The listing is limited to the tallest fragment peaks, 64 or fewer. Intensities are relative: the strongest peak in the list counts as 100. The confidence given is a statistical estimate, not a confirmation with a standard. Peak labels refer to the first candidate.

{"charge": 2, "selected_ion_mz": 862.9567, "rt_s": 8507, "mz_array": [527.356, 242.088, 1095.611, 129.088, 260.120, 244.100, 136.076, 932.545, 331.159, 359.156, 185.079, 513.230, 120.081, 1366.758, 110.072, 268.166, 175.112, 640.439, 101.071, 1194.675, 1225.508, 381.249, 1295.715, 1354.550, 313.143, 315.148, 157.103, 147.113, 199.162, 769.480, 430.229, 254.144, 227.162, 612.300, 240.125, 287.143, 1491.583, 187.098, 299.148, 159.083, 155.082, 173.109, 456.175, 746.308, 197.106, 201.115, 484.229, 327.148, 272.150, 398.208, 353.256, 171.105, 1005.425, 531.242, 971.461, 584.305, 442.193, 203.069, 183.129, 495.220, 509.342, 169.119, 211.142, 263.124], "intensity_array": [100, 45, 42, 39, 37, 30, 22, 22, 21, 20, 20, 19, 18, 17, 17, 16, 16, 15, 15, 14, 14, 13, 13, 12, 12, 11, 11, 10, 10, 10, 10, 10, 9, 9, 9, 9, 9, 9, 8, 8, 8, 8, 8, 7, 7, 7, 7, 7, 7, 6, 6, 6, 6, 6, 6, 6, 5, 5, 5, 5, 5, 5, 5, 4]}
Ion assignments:
| m/z | ion |
|---|---|
| 147.113 | y1 +K |
| 527.356 | y5 |
| 640.439 | y6 +I |
| 769.480 | y7 +E |
| 932.545 | y8 +Y |
| 1095.611 | y9 +Y |
| 1194.675 | y10 +V |
| 1295.715 | y11 +T |
| 1366.758 | y12 +A |
| 203.069 | b2 +DS |
| 359.156 | b4 +GV |
| 531.242 | b6 +AT |
| 513.230 | b6-H2O |
| 612.300 | b7-H2O |
| 331.159 | a4 |
| 268.166 | internal IPG |
| 381.249 | internal IPGL |
| 456.175 | internal YYE |
| 136.076 | immonium Y |
Plausible peptides:
1) DSGVATVYYEIPGLLK - 99%
Molecular formula: C80H125N17O25
Error: -2.6 ppm
Intensity explained: 43%
Bonds covered: 10 of 15
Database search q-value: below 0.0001
Protein: Nucleoporin 210 (NUP210, A0A8V1A6M1)
Residues the ladder does not order: D1-S2, G3-V4, P12-L15

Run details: Organism of origin: Gallus gallus. Conditions of this sample: strain: specific-pathogen-free White Leghorn; material: spleen; time: 4 days post-infection. The protease here was trypsin. Acquired on Q Exactive.